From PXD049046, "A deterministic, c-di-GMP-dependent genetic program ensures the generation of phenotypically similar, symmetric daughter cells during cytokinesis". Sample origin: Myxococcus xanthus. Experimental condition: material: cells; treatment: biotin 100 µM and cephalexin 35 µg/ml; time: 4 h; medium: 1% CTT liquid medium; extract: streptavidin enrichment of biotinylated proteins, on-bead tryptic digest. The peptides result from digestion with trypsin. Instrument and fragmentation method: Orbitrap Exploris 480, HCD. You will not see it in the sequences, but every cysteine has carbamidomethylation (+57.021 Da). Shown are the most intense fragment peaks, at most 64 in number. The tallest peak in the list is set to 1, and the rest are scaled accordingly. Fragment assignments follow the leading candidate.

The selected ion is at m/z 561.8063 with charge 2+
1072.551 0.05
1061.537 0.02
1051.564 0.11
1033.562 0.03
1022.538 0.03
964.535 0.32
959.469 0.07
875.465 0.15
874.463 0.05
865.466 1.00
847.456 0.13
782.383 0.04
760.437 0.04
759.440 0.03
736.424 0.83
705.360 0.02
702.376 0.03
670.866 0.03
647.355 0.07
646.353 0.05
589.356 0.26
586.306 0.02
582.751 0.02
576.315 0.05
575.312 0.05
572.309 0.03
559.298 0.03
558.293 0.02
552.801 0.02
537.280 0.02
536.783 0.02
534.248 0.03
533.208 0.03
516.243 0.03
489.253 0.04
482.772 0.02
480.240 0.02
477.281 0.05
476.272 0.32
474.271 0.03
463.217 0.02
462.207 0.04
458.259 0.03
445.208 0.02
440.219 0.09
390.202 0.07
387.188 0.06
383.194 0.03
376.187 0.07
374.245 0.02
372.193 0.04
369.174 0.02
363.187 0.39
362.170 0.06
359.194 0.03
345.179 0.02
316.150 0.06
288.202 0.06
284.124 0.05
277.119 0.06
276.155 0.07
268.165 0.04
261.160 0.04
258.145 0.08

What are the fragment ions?
m/z 276.155: y2
m/z 363.187: y3
m/z 476.272: y4
m/z 589.356: y5
m/z 736.424: y6
m/z 865.466: y7
m/z 964.535: y8
m/z 482.772: y8(2+)
m/z 1051.564: y9
m/z 258.145: b3
m/z 387.188: b4
m/z 847.456: b8
m/z 345.179: y3-H2O
m/z 458.259: y4-H2O
m/z 1033.562: y9-H2O
m/z 369.174: b4-H2O
m/z 516.243: b5-H2O
m/z 359.194: a4
m/z 552.801: prec-H2O(2+)
m/z 261.160: int. FI
m/z 277.119: int. EF
m/z 316.150: int. SVE
m/z 372.193: int. EFI-H2O
m/z 374.245: int. FIL
m/z 376.187: int. VEF
m/z 390.202: int. EFI
m/z 463.217: int. SVEF

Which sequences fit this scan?
ASVEFILSEK
Estimated confidence: almost certain

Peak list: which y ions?
y2, y3, y4, y5, y6, y7, y8 and y9.

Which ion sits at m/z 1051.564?
The m/z 1051.564 peak is y9, meaning the last 9 residues (SVEFILSEK), charge 1+.

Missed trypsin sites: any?
No missed sites.

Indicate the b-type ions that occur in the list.
b3, b4 and b8.